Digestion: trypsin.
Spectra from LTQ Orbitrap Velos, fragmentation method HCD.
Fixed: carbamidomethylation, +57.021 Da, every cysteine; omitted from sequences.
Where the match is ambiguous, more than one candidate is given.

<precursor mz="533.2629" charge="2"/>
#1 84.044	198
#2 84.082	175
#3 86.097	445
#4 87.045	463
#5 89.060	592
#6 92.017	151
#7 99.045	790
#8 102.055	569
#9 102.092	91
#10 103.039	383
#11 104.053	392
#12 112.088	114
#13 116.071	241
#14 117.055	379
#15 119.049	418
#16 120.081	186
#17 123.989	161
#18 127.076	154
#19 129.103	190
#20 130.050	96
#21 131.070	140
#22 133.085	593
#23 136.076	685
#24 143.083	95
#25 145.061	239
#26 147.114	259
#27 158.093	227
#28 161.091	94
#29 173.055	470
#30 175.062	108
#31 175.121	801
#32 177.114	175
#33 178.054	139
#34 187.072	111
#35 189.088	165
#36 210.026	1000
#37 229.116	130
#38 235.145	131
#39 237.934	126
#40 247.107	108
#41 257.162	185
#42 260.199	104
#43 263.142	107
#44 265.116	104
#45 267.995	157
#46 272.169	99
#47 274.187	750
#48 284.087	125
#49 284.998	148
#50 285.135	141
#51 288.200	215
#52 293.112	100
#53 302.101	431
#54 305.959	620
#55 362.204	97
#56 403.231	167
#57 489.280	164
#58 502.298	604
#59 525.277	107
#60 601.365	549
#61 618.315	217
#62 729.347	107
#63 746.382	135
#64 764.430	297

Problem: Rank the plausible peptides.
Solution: DGEYVVEVR (0.99)

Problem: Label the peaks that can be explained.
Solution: 175.121 = y1, 274.187 = y2, 136.076 = Imm-Y, 502.298 = y4, 102.055 = Imm-E, 601.365 = y5, 173.055 = b2, 302.101 = b3, 764.430 = y6, 145.061 = a2, 158.093 = y1-NH3, 84.044 = Imm-E-H2O, 257.162 = y2-NH3, 403.231 = y3, 284.087 = b3-H2O, 112.088 = Imm-R-NH3

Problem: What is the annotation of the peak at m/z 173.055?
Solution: m/z 173.055 corresponds to b2, i.e. the first 2 residues (DG), charge 1+.

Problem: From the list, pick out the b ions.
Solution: b2 and b3.